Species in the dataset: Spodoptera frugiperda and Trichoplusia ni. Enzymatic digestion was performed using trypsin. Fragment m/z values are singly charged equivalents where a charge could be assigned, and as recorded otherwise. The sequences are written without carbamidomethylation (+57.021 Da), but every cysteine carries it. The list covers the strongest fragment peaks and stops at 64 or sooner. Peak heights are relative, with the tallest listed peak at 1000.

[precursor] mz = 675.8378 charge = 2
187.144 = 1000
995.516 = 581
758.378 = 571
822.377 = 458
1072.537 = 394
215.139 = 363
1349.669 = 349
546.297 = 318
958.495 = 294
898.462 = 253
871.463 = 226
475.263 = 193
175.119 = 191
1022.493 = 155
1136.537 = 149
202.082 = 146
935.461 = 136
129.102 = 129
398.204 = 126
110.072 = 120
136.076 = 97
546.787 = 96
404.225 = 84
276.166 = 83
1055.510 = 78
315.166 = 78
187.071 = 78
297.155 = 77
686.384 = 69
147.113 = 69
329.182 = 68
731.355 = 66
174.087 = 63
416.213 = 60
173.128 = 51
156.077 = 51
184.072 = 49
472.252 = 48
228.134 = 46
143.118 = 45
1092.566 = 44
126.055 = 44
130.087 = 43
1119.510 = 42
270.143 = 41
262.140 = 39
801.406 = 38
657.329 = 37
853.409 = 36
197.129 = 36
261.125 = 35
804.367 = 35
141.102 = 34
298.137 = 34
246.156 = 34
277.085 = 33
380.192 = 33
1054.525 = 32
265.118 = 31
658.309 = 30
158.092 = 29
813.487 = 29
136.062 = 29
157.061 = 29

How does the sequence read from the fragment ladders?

Precursor record: m/z 675.8378 | charge 2+ | neutral mass 1349.661 Da.

y series, read from the C-terminus, beginning at water plus a proton (19.018):
y1 175.119: +156.101 = R
y2 276.166: +101.047 = T
y3 404.225: +128.059 = Q
y4 475.263: +71.038 = A
y5 546.297: +71.034 = A
y7 822.377: +276.080 = possibly E + M(+15.99) (order not shown)
y8 935.461: +113.084 = L/I
y9 1022.493: +87.032 = S
y10 1136.537: +114.044 = N
From the final y ion to the full peptide (MH+): 214.13 = possibly L/I + T (order not shown)

Reading the b ions from the N-terminus, with a proton (1.007) as the start:
b2 215.139: +214.132 = possibly L/I + T (order not shown)
b3 329.182: +114.043 = N
b4 416.213: +87.031 = S

Partial sequence: <gap 214.132>NSL<gap 276.080>AAQTR. L = Leu or Ile.

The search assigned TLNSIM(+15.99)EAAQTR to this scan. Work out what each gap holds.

The gap of 214.132 is TL, calculated 214.132.
The gap of 276.080 is M(+15.99)E, calculated 276.078.
Peptide mass: 1349.661 Da (calculated).

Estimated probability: 99%
Peak identities:
mz,ion
158.09,y1-NH3
174.09,internal-NS-CO
175.12,y1
184.07,internal-NS-H2O
187.14,a2
197.13,b2-H2O
202.08,internal-NS
215.14,b2
228.13,internal-LN
261.13,internal-IM(+15.99)
276.17,y2
277.09,internal-M(+15.99)E
297.16,internal-LNS-H2O
315.17,internal-LNS
329.18,b3
398.20,b4-H2O
404.23,y3
416.21,b4
475.26,y4
546.30,y5
657.33,y6-H2O
658.31,y6-NH3
758.38,y7-CH4SO
804.37,y7-H2O
822.38,y7
871.46,y8-CH4SO
935.46,y8
958.50,y9-CH4SO
1022.49,y9
1072.54,y10-CH4SO
1119.51,y10-NH3
1136.54,y10